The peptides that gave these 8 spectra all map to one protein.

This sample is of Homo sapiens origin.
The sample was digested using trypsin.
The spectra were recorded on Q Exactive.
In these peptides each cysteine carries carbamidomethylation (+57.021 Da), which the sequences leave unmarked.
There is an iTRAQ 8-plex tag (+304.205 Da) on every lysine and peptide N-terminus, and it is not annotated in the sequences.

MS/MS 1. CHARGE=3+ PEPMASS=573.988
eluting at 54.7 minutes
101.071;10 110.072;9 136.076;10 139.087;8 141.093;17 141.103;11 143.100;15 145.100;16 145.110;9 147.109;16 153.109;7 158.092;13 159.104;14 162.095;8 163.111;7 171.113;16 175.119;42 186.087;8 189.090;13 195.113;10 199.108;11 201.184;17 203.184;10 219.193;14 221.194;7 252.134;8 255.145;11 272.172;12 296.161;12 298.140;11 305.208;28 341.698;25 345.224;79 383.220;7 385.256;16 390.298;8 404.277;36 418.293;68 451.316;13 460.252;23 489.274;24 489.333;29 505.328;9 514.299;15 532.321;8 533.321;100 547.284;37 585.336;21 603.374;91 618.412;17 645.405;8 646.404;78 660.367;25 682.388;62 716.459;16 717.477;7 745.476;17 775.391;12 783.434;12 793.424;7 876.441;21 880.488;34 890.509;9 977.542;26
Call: IANLQTDLSDGLR
Chance of being right: 99%
Annotation:
101.071  imm Q
158.092  y(1)-NH3+
175.119  y(1)+
345.224  y(3)+
390.298  a(1)+
418.293  b(1)+
460.252  y(4)+
489.333  b(2)+
547.284  y(5)+
603.374  b(3)+
660.367  y(6)+
716.459  b(4)+
775.391  y(7)+
876.441  y(8)+
Likely co-fragmented peptide: VELVPPTPAEIPR/3 at m/z 574.67, with y(2)+ 272.172, y(3)+ 385.256, y(4)+ 514.299, b(2)+ 533.321, y(5)+ 585.336, b(3)+ 646.404, y(6)+ 682.388, b(4)+ 745.476, y(7)+ 783.434, y(8)+ 880.488, y(9)+ 977.542

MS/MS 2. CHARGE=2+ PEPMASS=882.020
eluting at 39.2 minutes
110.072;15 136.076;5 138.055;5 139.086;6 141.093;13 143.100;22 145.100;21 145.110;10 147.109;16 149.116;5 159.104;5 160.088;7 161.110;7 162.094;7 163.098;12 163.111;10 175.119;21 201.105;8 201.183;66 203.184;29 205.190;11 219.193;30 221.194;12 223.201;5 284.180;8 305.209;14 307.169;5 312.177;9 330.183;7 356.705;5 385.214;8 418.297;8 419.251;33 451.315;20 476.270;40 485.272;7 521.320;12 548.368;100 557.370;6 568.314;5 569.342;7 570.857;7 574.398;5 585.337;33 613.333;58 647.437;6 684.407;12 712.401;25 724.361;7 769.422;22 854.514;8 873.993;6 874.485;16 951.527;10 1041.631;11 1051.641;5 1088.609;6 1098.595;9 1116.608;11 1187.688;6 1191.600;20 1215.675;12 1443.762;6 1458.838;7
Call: NGHVGISFVPK
Chance of being right: 99%
Annotation:
110.072  imm H
305.209  cleaved tag
385.214  b(5)++
419.251  b(1)+
451.315  y(1)+
476.270  b(2)+
485.272  b(7)++
548.368  y(2)+
585.337  a(3)+
613.333  b(3)+
647.437  y(3)+
684.407  a(4)+
712.401  b(4)+
769.422  b(5)+
951.527  b(7)-H2O+
1051.641  y(7)+
1088.609  a(8)+
1098.595  b(8)-H2O+
1116.608  b(8)+
1215.675  b(9)+

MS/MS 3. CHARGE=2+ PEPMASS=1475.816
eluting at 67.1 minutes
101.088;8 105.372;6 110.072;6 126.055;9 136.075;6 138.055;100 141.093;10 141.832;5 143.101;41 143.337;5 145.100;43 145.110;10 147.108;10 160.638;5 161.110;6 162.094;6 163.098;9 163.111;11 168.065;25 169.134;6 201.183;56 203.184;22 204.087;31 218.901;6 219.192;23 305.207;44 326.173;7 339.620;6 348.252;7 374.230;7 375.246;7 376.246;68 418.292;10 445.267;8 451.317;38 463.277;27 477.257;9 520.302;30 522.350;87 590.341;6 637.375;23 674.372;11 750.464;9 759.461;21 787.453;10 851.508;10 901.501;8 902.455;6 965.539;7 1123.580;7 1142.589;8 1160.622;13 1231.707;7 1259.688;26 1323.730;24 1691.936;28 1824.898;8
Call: ASGPGLNTTGVPASLPVEFTIDAK
Chance of being right: 99%
Annotation:
348.252  a(1)+
376.246  b(1)+
445.267  b(2)-H2O+
451.317  y(1)+
463.277  b(2)+
520.302  b(3)+
522.350  y(2)+
637.375  y(3)+
674.372  b(5)+
750.464  y(4)+
759.461  a(6)+
787.453  b(6)+
851.508  y(5)+
901.501  b(7)+
1142.589  b(10)-H2O+
1160.622  b(10)+
1259.688  b(11)+
1323.730  y(9)+
1691.936  y(13)+

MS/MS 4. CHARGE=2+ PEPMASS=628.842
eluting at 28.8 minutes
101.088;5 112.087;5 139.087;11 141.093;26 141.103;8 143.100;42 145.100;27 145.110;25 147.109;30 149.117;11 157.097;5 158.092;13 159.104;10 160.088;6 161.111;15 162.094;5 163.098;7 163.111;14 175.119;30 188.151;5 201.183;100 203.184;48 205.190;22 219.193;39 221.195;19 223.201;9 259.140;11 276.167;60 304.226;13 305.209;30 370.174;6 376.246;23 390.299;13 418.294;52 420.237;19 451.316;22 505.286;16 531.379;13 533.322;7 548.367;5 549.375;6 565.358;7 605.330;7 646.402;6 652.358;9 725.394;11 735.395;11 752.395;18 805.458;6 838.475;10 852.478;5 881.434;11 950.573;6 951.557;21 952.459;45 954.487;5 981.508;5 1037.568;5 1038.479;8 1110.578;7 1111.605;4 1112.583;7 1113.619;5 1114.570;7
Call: AEFTVETR
Chance of being right: 99%
Annotation:
112.087  imm R-NH3
158.092  y(1)-NH3+
175.119  y(1)+
259.140  y(2)-NH3+
276.167  y(2)+
376.246  b(1)+
505.286  b(2)+
605.330  y(5)+
652.358  b(3)+
735.395  b(4)-H2O+
752.395  y(6)+
852.478  b(5)+
881.434  y(7)+
981.508  b(6)+

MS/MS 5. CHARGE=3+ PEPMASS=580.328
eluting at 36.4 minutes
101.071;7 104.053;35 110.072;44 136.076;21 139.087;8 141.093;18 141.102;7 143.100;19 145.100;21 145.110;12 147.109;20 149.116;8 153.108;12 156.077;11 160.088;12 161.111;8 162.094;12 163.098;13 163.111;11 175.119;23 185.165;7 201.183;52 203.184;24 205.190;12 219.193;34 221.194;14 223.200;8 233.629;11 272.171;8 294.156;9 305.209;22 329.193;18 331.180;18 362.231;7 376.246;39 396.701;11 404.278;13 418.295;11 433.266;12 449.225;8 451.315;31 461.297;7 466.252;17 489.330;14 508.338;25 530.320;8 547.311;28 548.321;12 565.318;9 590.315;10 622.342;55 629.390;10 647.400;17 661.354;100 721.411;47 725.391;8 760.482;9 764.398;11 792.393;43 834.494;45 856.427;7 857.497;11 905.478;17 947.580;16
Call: AGNNMLLVGVHGPR
Chance of being right: 99%
Annotation:
104.053  imm M
110.072  imm H
175.119  y(1)+
233.629  y(4)++
272.171  y(2)+
294.156  int(GVH)
305.209  cleaved tag
329.193  y(3)+
376.246  b(1)+
433.266  b(2)+
449.225  y(4)-NH3+
466.252  y(4)+
547.311  b(3)+
565.318  y(5)+
622.342  y(6)+
661.354  b(4)+
721.411  y(7)+
725.391  b(12)-H2O++
764.398  a(5)+
792.393  b(5)+
834.494  y(8)+
905.478  b(6)+
947.580  y(9)+

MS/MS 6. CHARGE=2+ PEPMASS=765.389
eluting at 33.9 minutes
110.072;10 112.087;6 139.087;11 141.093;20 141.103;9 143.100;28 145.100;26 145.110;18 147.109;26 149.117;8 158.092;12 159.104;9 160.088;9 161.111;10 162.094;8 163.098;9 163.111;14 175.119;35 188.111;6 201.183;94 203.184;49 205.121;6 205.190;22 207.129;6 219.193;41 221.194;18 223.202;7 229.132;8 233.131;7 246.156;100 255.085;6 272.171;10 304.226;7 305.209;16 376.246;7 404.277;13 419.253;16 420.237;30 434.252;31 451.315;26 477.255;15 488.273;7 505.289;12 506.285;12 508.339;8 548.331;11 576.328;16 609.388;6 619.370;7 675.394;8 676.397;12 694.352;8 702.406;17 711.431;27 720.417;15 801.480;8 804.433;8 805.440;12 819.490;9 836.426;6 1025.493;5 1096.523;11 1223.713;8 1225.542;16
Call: EATTEFSVDAR
Chance of being right: 99%
Annotation:
112.087  imm R-NH3
158.092  y(1)-NH3+
175.119  y(1)+
229.132  y(2)-NH3+
246.156  y(2)+
434.252  b(1)+
505.289  b(2)+
694.352  y(6)+
836.426  b(5)+
1025.493  y(9)+
1096.523  y(10)+

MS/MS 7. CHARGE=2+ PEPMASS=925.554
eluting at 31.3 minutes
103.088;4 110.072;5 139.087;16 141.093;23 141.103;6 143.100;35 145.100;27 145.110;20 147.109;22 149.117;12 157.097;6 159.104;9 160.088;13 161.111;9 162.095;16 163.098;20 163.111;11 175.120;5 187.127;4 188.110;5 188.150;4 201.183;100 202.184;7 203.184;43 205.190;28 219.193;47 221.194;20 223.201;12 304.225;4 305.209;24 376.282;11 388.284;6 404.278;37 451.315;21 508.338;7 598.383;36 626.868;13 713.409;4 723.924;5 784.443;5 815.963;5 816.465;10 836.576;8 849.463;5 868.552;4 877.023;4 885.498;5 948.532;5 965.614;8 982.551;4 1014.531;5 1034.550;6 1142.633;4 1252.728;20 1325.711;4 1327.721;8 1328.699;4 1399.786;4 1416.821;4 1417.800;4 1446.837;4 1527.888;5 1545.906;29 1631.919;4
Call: VKETADFK
Chance of being right: 99%
Annotation:
305.209  cleaved tag
376.282  a(1)+
404.278  b(1)+
451.315  y(1)+
598.383  y(2)+
626.868  b(6)++
713.409  y(3)+
723.924  y(7)++
784.443  y(4)+
836.576  b(2)+
885.498  y(5)+
965.614  b(3)+
1014.531  y(6)+
1252.728  b(6)+
1399.786  b(7)+
1446.837  y(7)+

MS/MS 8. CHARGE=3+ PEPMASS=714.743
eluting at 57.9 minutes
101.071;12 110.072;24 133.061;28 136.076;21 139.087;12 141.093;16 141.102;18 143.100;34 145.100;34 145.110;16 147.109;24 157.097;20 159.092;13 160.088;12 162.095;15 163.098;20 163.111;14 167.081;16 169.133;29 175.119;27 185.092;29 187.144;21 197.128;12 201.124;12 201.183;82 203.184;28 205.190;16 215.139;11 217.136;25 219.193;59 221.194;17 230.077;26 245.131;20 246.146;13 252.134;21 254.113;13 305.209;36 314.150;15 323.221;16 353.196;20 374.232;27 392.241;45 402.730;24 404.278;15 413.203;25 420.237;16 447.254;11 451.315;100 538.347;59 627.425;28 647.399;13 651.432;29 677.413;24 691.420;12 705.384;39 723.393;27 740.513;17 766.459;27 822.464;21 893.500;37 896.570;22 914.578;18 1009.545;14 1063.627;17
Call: SPFSVAVSPSLDLSK
Chance of being right: 99%
Annotation:
305.209  cleaved tag
392.241  b(1)+
413.203  int(PSLD)
451.315  y(1)+
538.347  y(2)+
651.432  y(3)+
705.384  b(4)-H2O+
723.393  b(4)+
766.459  y(4)+
822.464  b(5)+
893.500  b(6)+
1063.627  y(7)+

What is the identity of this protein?
Filamin-A (FLNA, P21333).